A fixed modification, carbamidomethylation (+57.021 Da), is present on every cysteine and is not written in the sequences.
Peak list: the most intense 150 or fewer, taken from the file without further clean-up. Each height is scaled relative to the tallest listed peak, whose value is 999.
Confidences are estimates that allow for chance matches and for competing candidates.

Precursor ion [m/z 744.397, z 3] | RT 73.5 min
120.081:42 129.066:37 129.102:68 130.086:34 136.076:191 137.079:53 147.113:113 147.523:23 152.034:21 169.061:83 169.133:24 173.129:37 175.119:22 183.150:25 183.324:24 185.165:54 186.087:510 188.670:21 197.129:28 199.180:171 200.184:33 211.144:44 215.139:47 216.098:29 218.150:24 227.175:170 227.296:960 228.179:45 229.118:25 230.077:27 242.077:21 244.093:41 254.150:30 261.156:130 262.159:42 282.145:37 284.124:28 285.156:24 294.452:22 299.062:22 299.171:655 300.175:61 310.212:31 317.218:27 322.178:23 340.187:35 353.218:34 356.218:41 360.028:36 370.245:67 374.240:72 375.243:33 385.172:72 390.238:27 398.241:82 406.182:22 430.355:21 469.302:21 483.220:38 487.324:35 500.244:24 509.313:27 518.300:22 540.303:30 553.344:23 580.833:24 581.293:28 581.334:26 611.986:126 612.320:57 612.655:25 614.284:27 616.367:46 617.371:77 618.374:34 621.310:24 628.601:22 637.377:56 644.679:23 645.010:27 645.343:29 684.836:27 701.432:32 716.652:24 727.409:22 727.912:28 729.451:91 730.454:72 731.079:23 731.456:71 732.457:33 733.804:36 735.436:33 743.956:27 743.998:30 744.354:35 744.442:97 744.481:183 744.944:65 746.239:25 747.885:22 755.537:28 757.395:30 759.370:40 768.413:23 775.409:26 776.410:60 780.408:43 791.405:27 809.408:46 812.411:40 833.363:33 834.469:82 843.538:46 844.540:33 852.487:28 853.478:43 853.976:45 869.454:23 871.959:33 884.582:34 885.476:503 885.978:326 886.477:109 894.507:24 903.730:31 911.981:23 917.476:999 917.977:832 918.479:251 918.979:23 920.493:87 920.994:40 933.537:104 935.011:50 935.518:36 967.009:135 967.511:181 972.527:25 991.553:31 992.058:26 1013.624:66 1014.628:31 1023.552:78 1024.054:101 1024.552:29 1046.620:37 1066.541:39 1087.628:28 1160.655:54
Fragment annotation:
| m/z | ion |
|---|---|
| 129.10 | y1-H2O |
| 130.09 | y1-NH3 |
| 147.11 | y1 |
| 169.06 | b2-NH3 |
| 186.09 | b2 |
| 218.15 | y2 |
| 282.15 | b3-NH3 |
| 299.17 | b3 |
| 300.18 | b3+i |
| 310.21 | int(LVP) |
| 317.22 | y3 |
| 322.18 | int(PLE-H2O) |
| 340.19 | int(PLE) |
| 370.25 | a4 |
| 398.24 | b4 |
| 540.30 | int(PLETV) |
| 645.01 | y17³⁺ |
| 645.34 | y17³⁺+i |
| 747.89 | y13²⁺ |
| 780.41 | y14-CH4SO²⁺ |
| 812.41 | y14²⁺ |
| 885.48 | y16-CH4SO²⁺ |
| 885.98 | y16-CH4SO²⁺+i |
| 886.48 | y16-CH4SO²⁺+2i |
| 917.48 | y16²⁺ |
| 917.98 | y16²⁺+i |
| 918.48 | y16²⁺+2i |
| 918.98 | y16²⁺+3i |
| 935.01 | y17-CH4SO²⁺ |
| 935.52 | y17-CH4SO²⁺+i |
| 967.01 | y17²⁺ |
| 967.51 | y17²⁺+i |
| 991.55 | y18-CH4SO²⁺ |
| 992.06 | y18-CH4SO²⁺+i |
| 1023.55 | y18²⁺ |
| 1024.05 | y18²⁺+i |
| 1024.55 | y18²⁺+2i |
| 1066.54 | y9 |
Shortlist:
1. GQLVPLETVLDM[Oxidation]LRDAM[Oxidation]VAK | 90%
Formula: C96H167N25O31S2

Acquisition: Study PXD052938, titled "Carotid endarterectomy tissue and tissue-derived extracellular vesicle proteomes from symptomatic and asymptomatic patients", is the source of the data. Source organism: Homo sapiens. Enzymatic digestion was performed using trypsin. Spectra were acquired by HCD fragmentation; the instrument was Orbitrap Exploris 480.